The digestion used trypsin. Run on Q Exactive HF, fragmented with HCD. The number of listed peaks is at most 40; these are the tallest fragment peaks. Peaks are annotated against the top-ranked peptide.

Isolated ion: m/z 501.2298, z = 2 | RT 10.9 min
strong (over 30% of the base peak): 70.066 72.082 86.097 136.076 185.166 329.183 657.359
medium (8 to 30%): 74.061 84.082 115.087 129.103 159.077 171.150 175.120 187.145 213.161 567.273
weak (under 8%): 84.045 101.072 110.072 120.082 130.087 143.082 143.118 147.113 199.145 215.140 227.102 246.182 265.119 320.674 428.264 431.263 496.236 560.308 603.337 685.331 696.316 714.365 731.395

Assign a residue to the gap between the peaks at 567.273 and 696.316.
The gap comes to 129.043. The residue that fits is glutamate (E), residue mass 129.043.

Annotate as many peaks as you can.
{"imm Y": 136.08, "y_4": 567.27, "y_1": 175.12, "a_2": 115.09, "y_5": 696.32, "imm E-H2O": 84.05, "imm F": 120.08, "b_2": 143.08, "y_3": 496.24}

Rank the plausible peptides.
AAYEAFC[+71.0371]R
Certainty: 99%

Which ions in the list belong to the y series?
y1, y3, y4 and y5.

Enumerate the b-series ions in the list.
b2.